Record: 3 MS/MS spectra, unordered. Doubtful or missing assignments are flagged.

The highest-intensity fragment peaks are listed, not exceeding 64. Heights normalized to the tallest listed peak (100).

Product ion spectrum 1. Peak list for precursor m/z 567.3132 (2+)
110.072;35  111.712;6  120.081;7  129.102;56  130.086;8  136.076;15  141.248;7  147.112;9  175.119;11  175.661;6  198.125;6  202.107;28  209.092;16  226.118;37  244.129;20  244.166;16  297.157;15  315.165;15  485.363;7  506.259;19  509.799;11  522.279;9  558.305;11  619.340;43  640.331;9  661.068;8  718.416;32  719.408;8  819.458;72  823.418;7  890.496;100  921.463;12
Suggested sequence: DKATVLTTER
Estimated confidence: very strong, 99%
Intensity explained: 59%
Species: Homo sapiens
Peptide ends: one end was not made by the enzyme
Order not fixed by the main ion series: T7-E9
Annotation: 890.50 is y8 | 819.46 is y7 | 619.34 is y5 | 226.12 is b2-H2O | 718.42 is y6 | 244.13 is b2 | 506.26 is y4 | 297.16 is b3-H2O | 315.17 is b3 | 175.12 is y1 | 509.80 is y9 2+ | 558.31 is p-H2O 2+

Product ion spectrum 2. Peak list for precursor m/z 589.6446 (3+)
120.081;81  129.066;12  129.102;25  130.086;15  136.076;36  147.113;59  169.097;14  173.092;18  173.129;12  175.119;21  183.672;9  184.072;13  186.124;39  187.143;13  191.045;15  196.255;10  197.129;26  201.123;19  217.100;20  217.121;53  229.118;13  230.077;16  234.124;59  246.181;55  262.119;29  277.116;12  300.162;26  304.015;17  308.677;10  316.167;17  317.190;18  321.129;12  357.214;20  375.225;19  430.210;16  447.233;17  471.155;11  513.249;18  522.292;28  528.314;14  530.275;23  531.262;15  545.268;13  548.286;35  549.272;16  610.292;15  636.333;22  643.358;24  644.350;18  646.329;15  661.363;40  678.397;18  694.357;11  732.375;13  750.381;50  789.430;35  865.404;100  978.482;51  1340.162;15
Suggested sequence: NFK(cam)TLQLDNNFEVK
Estimated confidence: weak, 55%
Also possible: (cam)-NFKTLQLDNNFEVK (very weak, 35%)
Localization is not certain.
Species: Homo sapiens
Annotation under the best match: 865.40 is y7 | 120.08 is immonium F | 147.11 is y1 | 234.12 is a2 | 246.18 is y2 | 978.48 is y8 | 750.38 is y6 | 661.36 is b5 | 789.43 is b6 | 548.29 is b4 | 262.12 is b2 | 522.29 is y4 | 129.10 is y1-H2O | 643.36 is b5-H2O | 530.28 is b4-H2O | 636.33 is y5 | 357.21 is y3-H2O | 375.23 is y3 | 201.12 is int(LD-CO) | 644.35 is b5-NH3 | 447.23 is b3 | 230.08 is int(DN) | 430.21 is b3-NH3 | 130.09 is y1-NH3 | 531.26 is b4-NH3 | 528.31 is int(K(cam)TLQ) | 229.12 is int(LD) | 545.27 is y9-NH3 2+ | 732.38 is y6-H2O | 277.12 is int(FE)

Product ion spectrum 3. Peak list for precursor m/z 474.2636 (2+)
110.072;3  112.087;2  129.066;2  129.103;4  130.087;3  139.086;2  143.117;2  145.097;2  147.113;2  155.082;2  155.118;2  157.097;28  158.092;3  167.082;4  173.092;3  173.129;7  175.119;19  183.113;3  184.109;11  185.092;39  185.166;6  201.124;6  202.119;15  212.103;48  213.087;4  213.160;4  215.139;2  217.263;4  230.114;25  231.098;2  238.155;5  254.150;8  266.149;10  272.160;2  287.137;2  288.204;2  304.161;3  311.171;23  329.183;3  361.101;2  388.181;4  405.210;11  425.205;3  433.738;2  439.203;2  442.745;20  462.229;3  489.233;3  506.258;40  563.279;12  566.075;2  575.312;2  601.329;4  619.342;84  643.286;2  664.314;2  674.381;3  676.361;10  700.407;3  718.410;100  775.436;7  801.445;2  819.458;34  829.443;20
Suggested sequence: (cam)-ATVLTTER
Estimated confidence: strong, 85%
Intensity explained: 67%
Species: Homo sapiens
Order not fixed by the main ion series: none
Annotation: 718.41 is y6 | 619.34 is y5 | 212.10 is b2-H2O | 506.26 is y4 | 819.46 is y7 | 230.11 is b2 | 311.17 is b3-H2O | 175.12 is y1 | 202.12 is a2 | 405.21 is y3 | 173.13 is int(TV-CO) | 201.12 is int(TV) | 185.17 is int(VL-CO) | 601.33 is y5-H2O | 213.09 is int(TE-H2O) | 388.18 is y3-NH3 | 213.16 is int(VL) | 183.11 is int(TV-H2O) | 489.23 is y4-NH3 | 329.18 is b3 | 304.16 is y2 | 158.09 is y1-NH3 | 287.14 is y2-NH3 | 231.10 is int(TE) | 801.45 is y7-H2O | 215.14 is int(LT) | 112.09 is immonium R-NH3 | 129.07 is b1

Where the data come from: Derived from Homo sapiens. The peptides come from proteins digested with trypsin. Precursors were fragmented using HCD; instrument: Q Exactive.